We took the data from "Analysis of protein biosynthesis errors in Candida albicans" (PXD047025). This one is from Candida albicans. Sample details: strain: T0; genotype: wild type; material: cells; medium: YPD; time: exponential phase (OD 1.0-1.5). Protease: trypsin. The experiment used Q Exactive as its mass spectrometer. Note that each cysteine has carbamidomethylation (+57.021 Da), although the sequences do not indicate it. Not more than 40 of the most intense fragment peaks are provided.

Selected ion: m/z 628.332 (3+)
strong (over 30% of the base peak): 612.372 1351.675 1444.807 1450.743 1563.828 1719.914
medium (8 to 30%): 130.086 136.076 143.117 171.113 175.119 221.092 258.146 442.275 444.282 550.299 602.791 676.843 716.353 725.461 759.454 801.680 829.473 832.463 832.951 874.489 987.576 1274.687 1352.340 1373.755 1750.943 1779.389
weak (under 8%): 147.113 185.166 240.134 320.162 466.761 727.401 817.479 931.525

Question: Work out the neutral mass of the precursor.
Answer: With 1.00728 as the proton mass, (m/z − 1.00728) × 3 = 1881.974 Da.

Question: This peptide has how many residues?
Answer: 16 residues in total.

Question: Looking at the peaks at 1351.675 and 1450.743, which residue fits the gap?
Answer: The peaks are 99.068 apart, matching valine (V) with residue mass 99.068.

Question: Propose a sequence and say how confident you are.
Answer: YGVIVHDRDTPNLIDR, firm, 99%

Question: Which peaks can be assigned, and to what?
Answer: imm(Y) = 136.076 | y(1) = 175.119 | b(2) = 221.092 | b(3) = 320.162 | y(9)^2+ = 550.299 | y(6) = 727.401 | y(11) = 1351.675 | y(12) = 1450.743 | y(13) = 1563.828 | y(15) = 1719.914

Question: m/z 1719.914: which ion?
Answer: The ion observed at m/z 1719.914 is y(15). It represents the last 15 residues (GVIVHDRDTPNLIDR), charge 1+.

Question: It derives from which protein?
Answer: Mannose-1-phosphate guanyltransferase (MPG1, O93827), residues 144 to 159.